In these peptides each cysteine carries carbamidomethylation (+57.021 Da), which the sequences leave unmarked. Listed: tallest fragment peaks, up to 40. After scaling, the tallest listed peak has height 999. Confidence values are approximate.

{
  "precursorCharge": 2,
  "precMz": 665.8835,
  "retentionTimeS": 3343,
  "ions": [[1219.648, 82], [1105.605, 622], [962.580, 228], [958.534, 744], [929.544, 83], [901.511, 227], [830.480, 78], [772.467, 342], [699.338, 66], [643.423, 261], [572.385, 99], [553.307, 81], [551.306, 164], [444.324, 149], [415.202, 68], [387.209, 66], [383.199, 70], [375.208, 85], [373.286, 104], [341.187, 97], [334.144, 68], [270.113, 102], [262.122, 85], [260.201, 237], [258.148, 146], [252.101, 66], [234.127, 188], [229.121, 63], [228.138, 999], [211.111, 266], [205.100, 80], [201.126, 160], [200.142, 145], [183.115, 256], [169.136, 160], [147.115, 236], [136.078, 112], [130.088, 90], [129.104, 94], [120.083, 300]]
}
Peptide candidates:
1. N[+0.9840]GPVGTVQLAFVK - low
Observed mass: 1329.752 Da
Peak identities: 147.115 [y1], 962.580 [y9], 270.113 [b3], 130.088 [y1-NH3], 252.101 [b3-H2O], 120.083 [immonium F]

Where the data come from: Experimental condition: material: bacterial cells; medium: meat simulation medium; time: exponential growth phase. Proteins were cut into peptides with trypsin. How were the spectra acquired? On Q Exactive HF-X, using HCD.